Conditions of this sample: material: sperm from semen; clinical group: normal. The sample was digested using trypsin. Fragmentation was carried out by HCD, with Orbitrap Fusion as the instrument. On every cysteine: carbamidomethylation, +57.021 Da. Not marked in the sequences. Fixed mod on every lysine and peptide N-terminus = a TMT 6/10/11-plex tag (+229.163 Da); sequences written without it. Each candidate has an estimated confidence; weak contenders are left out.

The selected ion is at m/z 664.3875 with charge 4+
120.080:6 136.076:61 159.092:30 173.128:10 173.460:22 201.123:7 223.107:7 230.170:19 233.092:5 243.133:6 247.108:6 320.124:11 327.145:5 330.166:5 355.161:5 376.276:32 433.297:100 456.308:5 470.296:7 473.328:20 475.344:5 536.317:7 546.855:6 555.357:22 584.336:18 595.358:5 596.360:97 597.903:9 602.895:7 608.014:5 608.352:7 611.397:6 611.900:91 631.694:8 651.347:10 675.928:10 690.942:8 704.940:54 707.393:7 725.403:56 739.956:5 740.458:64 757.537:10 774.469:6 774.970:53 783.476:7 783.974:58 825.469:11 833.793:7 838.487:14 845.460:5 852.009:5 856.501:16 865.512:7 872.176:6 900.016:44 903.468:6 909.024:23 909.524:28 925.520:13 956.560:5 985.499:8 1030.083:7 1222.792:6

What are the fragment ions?
433.297 y2+, 596.360 y3+, 611.900 b8++, 740.458 b10++, 136.076 Y immonium, 783.974 b11++, 725.403 y4+, 704.940 b9++, 774.970 b11-H2O++, 900.016 b13-H2O++, 376.276 y1+, 159.092 W immonium, 909.524 b13++ 13C, 909.024 b13++, 555.357 b7++, 230.170 tag ion, 856.501 b12-H2O++, 838.487 y5+, 925.520 y6+, 757.537 b3+, 173.128 internal-SL-CO, 1030.083 b15++, 707.393 y4-H2O+, 865.512 b12++, 201.123 internal-SL, 602.895 b8-H2O++, 243.133 internal-LE, 1222.792 b8+, 456.308 b5++, 330.166 internal-SLE, 956.560 b14-H2O++

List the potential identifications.
GKLPGPTLWASYSLEYGK
Probability correct: 0.99

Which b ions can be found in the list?
b3, b5, b7, b8, b9, b10, b11, b12, b13 and b15.

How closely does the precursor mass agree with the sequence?
The calculated m/z is 664.3845, so the error is +4.5 ppm.

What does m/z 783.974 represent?
Assignment for m/z 783.974: b11++, i.e. the first 11 residues (GKLPGPTLWAS), charge 2+.

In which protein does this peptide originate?
Adenine phosphoribosyltransferase (APRT, P07741), residues 90 to 107.